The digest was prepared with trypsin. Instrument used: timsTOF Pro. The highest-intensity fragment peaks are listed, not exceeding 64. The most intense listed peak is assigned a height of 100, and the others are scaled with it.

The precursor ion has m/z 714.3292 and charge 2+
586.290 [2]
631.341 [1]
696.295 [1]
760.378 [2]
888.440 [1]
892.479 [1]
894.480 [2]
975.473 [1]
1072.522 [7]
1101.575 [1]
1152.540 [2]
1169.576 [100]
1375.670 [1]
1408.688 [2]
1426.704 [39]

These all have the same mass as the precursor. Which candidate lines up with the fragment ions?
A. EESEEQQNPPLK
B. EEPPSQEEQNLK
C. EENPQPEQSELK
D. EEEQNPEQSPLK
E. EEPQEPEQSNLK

Pick B, EEPPSQEEQNLK. In terms of matched b and y ions, the counts are 1 for A, 6 for B, 1 for C, 1 for D and 2 for E.

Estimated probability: 99%
Assignments: 1169.576 = y10; 1072.522 = y9; 760.378 = y6; 1152.540 = y10-NH3; 888.440 = y7; 975.473 = y8; 631.341 = y5